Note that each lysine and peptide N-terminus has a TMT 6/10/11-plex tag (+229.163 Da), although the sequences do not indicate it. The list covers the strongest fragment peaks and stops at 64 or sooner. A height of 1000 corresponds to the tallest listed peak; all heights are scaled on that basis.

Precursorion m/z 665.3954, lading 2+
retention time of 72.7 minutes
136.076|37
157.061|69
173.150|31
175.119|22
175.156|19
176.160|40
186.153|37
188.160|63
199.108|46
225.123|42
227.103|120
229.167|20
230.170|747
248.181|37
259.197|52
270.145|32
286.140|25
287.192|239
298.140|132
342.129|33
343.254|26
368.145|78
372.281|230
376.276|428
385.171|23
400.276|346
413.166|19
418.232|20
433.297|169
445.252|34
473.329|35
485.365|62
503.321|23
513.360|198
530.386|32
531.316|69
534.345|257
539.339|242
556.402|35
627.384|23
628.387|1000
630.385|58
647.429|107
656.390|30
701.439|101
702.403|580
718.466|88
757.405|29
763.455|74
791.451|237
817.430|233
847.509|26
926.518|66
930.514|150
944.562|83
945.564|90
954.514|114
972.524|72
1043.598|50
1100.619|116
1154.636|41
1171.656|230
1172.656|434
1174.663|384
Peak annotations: 376.276 -> y1 +K, 539.339 -> y2 +Y, 702.403 -> y3 +Y, 817.430 -> y4 +D, 930.514 -> y5 +L, 1043.598 -> y6 +L, 287.192 -> b1 +G, 400.276 -> b2 +L, 513.360 -> b3 +L, 628.387 -> b4 +D, 791.451 -> b5 +Y, 954.514 -> b6 +Y, 259.197 -> a1, 372.281 -> a2, 485.365 -> a3, 763.455 -> a5, 926.518 -> a6, 656.390 -> prec-H2O^2, 136.076 -> imm Y, 230.170 -> intact tag
ID: GLLDYYK [very high]
Calculated monoisotopic mass: 1328.7746 Da; Error: +1.3 ppm; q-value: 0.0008; Observed mass: 1328.776 Da; Residues the ladder does not order: none

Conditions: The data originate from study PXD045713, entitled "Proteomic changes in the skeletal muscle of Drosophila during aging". The sample derives from Drosophila melanogaster. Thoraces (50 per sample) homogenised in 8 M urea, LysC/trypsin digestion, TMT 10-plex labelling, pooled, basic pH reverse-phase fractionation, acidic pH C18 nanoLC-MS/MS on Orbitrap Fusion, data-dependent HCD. Sample details: run type: fraction series; strain: w1118; material: thorax (skeletal muscle), male; mixed conditions: age 1 week and 8 weeks; fraction: 6. The enzyme used for digestion was trypsin. Fragmentation: HCD; instrument: Orbitrap Fusion.